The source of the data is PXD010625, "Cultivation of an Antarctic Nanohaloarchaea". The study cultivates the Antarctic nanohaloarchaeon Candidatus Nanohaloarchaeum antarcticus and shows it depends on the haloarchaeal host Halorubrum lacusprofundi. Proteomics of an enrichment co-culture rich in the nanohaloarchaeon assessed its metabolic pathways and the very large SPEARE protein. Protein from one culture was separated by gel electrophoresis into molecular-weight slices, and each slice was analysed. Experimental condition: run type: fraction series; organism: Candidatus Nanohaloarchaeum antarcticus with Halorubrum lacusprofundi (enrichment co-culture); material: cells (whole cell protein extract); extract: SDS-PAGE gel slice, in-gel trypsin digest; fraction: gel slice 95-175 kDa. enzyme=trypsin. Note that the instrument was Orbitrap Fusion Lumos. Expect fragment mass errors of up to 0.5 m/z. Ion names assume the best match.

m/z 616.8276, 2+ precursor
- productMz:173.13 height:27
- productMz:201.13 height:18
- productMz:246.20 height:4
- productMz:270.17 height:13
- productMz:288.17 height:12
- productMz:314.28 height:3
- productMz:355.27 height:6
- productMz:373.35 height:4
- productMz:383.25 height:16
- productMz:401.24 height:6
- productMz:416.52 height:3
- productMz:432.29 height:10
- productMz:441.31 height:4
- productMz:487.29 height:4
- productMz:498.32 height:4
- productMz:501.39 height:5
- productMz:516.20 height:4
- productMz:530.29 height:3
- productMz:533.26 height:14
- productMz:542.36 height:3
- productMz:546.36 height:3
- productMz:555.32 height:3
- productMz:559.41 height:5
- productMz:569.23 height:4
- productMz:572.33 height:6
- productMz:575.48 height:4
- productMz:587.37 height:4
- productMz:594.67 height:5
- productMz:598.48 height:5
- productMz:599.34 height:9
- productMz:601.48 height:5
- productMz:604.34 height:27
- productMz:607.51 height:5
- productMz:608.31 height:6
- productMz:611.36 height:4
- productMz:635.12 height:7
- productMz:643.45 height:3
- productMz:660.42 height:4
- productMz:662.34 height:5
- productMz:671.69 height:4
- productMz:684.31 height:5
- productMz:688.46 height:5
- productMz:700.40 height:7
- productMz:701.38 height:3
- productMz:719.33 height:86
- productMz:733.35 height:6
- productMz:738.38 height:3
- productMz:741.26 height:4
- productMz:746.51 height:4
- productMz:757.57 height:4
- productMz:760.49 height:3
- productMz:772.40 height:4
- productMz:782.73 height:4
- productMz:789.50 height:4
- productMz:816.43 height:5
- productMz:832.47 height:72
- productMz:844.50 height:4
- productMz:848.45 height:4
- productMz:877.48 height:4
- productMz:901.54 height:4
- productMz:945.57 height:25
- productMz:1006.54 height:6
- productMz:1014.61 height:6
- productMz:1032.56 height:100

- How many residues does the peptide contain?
  A total of 12 residues.

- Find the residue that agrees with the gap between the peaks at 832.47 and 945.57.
  The interval measures 113.10 and matches leucine or isoleucine (L/I), residue mass 113.08.

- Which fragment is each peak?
  1032.56 [y10]; 719.33 [y7]; 832.47 [y8]; 604.34 [y6]; 173.13 [a2]; 945.57 [y9]; 201.13 [b2]; 383.25 [b4-H2O]; 533.26 [y5]; 270.17 [b3-H2O]; 288.17 [b3]; 432.29 [y4]; 700.40 [b7]; 401.24 [b4]; 1014.61 [y10-H2O]; 246.20 [y2]; 587.37 [y6-NH3]; 611.36 [b6-H2O]; 373.35 [a4]

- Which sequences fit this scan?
  SISLLDATGEAR
Confidence in the match: 99%
Also possible: none found

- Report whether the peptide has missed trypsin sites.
  None present.

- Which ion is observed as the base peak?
  The peak at m/z 1032.56 is y10: the last 10 residues (SLLDATGEAR), charge 1+.

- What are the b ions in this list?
  b2, b3, b4 and b7.

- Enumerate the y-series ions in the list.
  y2, y4, y5, y6, y7, y8, y9 and y10.